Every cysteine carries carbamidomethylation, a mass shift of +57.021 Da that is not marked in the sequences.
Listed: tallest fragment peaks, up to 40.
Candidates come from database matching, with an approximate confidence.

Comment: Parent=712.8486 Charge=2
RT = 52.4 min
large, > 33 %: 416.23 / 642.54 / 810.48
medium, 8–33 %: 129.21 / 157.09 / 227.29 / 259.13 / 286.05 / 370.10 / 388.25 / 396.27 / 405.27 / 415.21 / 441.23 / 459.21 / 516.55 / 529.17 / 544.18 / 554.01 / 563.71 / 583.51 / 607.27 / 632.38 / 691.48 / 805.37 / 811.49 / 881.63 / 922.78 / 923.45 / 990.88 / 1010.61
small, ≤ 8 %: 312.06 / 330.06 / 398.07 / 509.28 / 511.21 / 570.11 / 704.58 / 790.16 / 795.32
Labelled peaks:
416.23: y4+
642.54: y6+ +PE
810.48: y8+ +PA
881.63: y9+ +A
441.23: y9++
1010.61: y10+ +E
570.11: y11++ +E
157.09: b1+ +[+43.0058]-I
286.05: b2+ +E
415.21: b3+ +E
544.18: b4+ +E
129.21: a1+ or y1-H2O+
811.49: y8+ iso1
Rank 1: [+43.0058]-IEEEAPAPEPATK
Certainty: 90%
Could also be: none
Mods: carbamylation on the N-terminus
Calculated monoisotopic mass: 1423.6831 Da
Error: -0.3 ppm
Matched intensity: 51%
From protein: MucR family transcriptional regulator (BK022_02285, A0A1S1PA01)
Position in protein: 142-154
Measured neutral mass: 1423.683 Da
Order taken from the database: P6-A7, P8-E9, P10-K13

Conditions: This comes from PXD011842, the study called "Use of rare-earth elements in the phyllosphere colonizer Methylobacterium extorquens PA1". Sample: Methylorubrum extorquens PA1. Recorded for this sample: strain: PA1; material: bacterial cells; setting: in planta (Arabidopsis thaliana phyllosphere). For digestion, trypsin was used. Instrument: Orbitrap Fusion; fragmentation: HCD. Fragment tolerance: 0.5 m/z.